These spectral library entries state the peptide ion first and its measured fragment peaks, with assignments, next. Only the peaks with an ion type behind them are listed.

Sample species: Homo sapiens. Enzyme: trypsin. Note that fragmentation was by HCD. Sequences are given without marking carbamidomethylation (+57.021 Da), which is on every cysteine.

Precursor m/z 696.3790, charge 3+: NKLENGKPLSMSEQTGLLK
BEGIN PEAKS
moz 129.103, height 100, ann y1-H2O
moz 130.087, height 13, ann y1-NH3
moz 147.113, height 25, ann y1
moz 183.150, height 16, ann internal-PL-CO
moz 186.124, height 14, ann internal-GK
moz 211.144, height 11, ann internal-PL
moz 226.119, height 71, ann b2-NH3
moz 243.145, height 38, ann b2
moz 260.198, height 17, ann y2
moz 338.220, height 20, ann b3-H2O
moz 356.230, height 33, ann b3
moz 430.303, height 12, ann y4
moz 497.790, height 15, ann b9^2
moz 531.350, height 12, ann y5
moz 652.351, height 42, ann y12^2
moz 658.366, height 15, ann y18^3
moz 659.411, height 18, ann y6
moz 690.707, height 45, ann prec-NH3^3
moz 716.404, height 11, ann y13^2
moz 767.405, height 13, ann b7-NH3
moz 784.433, height 29, ann b7
moz 788.450, height 13, ann y7
moz 801.930, height 23, ann y15^2
moz 857.446, height 15, ann y16-H2O^2
moz 857.943, height 27, ann y16-NH3^2
moz 866.449, height 52, ann y16^2
moz 875.485, height 52, ann y8
moz 922.995, height 93, ann y17^2
moz 1006.527, height 30, ann y9
moz 1093.557, height 53, ann y10
moz 1206.647, height 13, ann y11
moz 1303.694, height 98, ann y12
END PEAKS
Estimated probability: 0.98

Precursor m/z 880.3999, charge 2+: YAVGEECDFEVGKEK
BEGIN PEAKS
moz 136.076, height 20, ann immonium Y
moz 147.113, height 6, ann y1
moz 207.113, height 36, ann a2
moz 235.108, height 100, ann b2
moz 258.145, height 9, ann y2-H2O
moz 276.155, height 12, ann y2
moz 334.177, height 11, ann b3
moz 415.183, height 9, ann internal-VGEE
moz 461.273, height 38, ann y4
moz 560.341, height 22, ann y5
moz 689.384, height 9, ann y6
moz 713.812, height 53, ann y12^2
moz 763.347, height 75, ann y13^2
moz 798.863, height 21, ann y14^2
moz 836.453, height 13, ann y7
moz 871.392, height 7, ann prec-H2O^2
moz 951.476, height 14, ann y8
moz 1111.512, height 26, ann y9
moz 1240.553, height 28, ann y10
moz 1369.596, height 16, ann y11
moz 1426.616, height 76, ann y12
moz 1525.679, height 17, ann y13
END PEAKS
Estimated probability: 0.99

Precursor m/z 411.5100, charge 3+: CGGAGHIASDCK
BEGIN PEAKS
moz 110.072, height 62, ann immonium H
moz 129.103, height 50, ann y1-H2O
moz 130.087, height 11, ann y1-NH3
moz 133.043, height 50, ann a1
moz 147.113, height 22, ann y1
moz 190.065, height 10, ann a2
moz 195.088, height 19, ann internal-GH
moz 218.060, height 9, ann b2
moz 251.150, height 12, ann internal-HI
moz 270.603, height 22, ann b6^2
moz 289.133, height 10, ann y2-H2O
moz 290.118, height 10, ann y2-NH3
moz 307.144, height 100, ann y2
moz 323.146, height 12, ann internal-GAGH
moz 403.141, height 11, ann b5
moz 415.696, height 13, ann y7^2
moz 422.172, height 11, ann y3
moz 444.205, height 17, ann y8^2
moz 479.725, height 12, ann y9^2
moz 508.236, height 16, ann y10^2
moz 509.204, height 24, ann y4
moz 512.205, height 10, ann a6
moz 536.747, height 31, ann y11^2
moz 540.199, height 27, ann b6
moz 580.241, height 65, ann y5
moz 693.324, height 34, ann y6
END PEAKS
Estimated probability: 0.99

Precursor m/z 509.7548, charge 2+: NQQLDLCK
BEGIN PEAKS
moz 101.072, height 17, ann immonium Q
moz 129.103, height 65, ann y1-H2O
moz 130.087, height 35, ann y1-NH3
moz 133.043, height 19, ann immonium C(cam)
moz 147.113, height 63, ann y1
moz 226.082, height 64, ann b2-NH3
moz 243.109, height 72, ann b2
moz 307.144, height 83, ann y2
moz 371.168, height 15, ann b3
moz 380.191, height 17, ann y6-NH3^2
moz 420.229, height 59, ann y3
moz 443.727, height 31, ann y7-H2O^2
moz 500.751, height 14, ann prec-H2O^2
moz 535.255, height 100, ann y4
moz 648.338, height 99, ann y5
moz 758.388, height 23, ann y6-H2O
moz 759.373, height 57, ann y6-NH3
moz 776.399, height 74, ann y6
moz 887.434, height 20, ann y7-NH3
END PEAKS
Estimated probability: 0.99

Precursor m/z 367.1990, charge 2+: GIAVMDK
BEGIN PEAKS
moz 129.103, height 31, ann y1-H2O
moz 130.087, height 13, ann y1-NH3
moz 143.118, height 100, ann a2
moz 147.113, height 30, ann y1
moz 171.113, height 30, ann b2
moz 242.150, height 5, ann b3
moz 244.128, height 4, ann y2-H2O
moz 262.140, height 18, ann y2
moz 393.181, height 28, ann y3
moz 492.250, height 8, ann y4
moz 563.286, height 51, ann y5
END PEAKS
Estimated probability: 0.90
Could also be: GLAVMDK (confidence 0.10)